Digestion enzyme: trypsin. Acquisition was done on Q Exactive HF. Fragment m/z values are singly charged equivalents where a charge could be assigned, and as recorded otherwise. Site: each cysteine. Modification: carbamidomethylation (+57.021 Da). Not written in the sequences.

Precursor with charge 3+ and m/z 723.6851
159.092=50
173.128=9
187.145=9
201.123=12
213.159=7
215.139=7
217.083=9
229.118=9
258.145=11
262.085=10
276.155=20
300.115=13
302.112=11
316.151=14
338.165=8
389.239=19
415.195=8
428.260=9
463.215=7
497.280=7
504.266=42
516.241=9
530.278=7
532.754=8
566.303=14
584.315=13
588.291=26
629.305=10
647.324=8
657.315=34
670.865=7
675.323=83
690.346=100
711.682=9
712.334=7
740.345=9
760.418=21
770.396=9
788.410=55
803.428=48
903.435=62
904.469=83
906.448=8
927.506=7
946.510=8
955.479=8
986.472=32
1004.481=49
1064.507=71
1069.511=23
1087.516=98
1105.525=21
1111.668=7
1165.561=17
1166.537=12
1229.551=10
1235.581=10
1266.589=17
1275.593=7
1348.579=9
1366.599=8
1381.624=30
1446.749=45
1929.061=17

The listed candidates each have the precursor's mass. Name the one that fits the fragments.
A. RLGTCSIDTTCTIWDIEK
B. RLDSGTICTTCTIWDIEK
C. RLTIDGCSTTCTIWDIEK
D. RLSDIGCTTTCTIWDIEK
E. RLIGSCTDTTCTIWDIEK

Choice A, RLGTCSIDTTCTIWDIEK. Series b and y, matched ions: 21 for A, 15 for B, 15 for C, 15 for D and 17 for E.

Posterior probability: 99%
Peak assignments: {"y2": 276.16, "y3": 389.24, "y4": 504.27, "y5": 690.35, "y6": 803.43, "y7": 904.47, "y8": 1064.51, "y8++": 532.75, "y9": 1165.56, "y10": 1266.59, "y11": 1381.62, "b4": 428.26, "b5": 588.29, "b6": 675.32, "b6++": 338.17, "b7": 788.41, "b8": 903.44, "b9": 1004.48, "b10": 1105.53, "b12": 1366.60, "b13++": 740.35, "y2-H2O": 258.15, "b6-H2O": 657.32, "b7-H2O": 770.40, "b9-H2O": 986.47, "b10-H2O": 1087.52, "b12-H2O": 1348.58, "a6": 647.32, "internal SI-CO": 173.13, "internal TI-CO": 187.15, "internal SI": 201.12, "internal TI": 215.14, "internal DT": 217.08, "internal ID": 229.12, "internal TC": 262.09, "internal WD": 302.11, "internal SID": 316.15, "internal IWD": 415.20, "internal TIWD": 516.24, "imm(W)": 159.09}